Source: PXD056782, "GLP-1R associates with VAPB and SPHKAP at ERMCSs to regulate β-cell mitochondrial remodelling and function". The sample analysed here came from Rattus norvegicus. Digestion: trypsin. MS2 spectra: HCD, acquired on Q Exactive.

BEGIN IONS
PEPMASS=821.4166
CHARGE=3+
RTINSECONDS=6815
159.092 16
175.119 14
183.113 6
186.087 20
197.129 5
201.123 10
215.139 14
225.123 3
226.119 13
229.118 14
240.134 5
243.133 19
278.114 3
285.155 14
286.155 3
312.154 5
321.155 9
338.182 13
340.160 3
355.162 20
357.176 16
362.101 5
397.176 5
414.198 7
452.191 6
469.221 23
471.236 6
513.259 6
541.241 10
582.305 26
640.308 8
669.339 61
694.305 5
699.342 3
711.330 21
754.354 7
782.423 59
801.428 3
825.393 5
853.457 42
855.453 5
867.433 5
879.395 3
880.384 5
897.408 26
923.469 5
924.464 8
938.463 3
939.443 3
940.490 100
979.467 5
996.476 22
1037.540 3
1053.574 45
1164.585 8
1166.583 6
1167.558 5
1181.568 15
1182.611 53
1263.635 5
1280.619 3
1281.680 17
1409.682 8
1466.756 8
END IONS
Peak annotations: 159.092 (immonium W); 175.119 (y1); 183.113 (internal-IS-H2O); 186.087 (internal-GQ); 201.123 (internal-IS); 215.139 (a2); 225.123 (b2-H2O); 226.119 (internal-PQ); 229.118 (internal-VE); 243.133 (b2); 285.155 (internal-VGQ); 286.155 (internal-WV); 321.155 (y2-NH3); 338.182 (y2); 340.160 (internal-NPQ); 355.162 (internal-PQE); 357.176 (b3); 414.198 (internal-GQVE); 452.191 (y3-NH3); 469.221 (y3); 471.236 (internal-WVGQ); 541.241 (internal-PQEW); 582.305 (y4); 640.308 (internal-PQEWV); 669.339 (y5); 694.305 (b6-NH3); 711.330 (b6); 782.423 (y6); 853.457 (y7); 879.395 (b7-H2O); 880.384 (b7-NH3); 897.408 (b7); 923.469 (y8-NH3); 940.490 (y8); 996.476 (b8); 1053.574 (y9); 1181.568 (b10); 1182.611 (y10); 1280.619 (b11); 1281.680 (y11); 1466.756 (y13)
Top candidate: LENPQEWVGQVEISALSLMYR
Confidence: 99%
PTMs: none
Elemental formula: C110H172N28O34S
Monoisotopic mass: 2461.2311 Da
Share of listed intensity explained: 87%
Cleavages seen: 16 of 20
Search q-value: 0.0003
Neutral mass: 2461.228 Da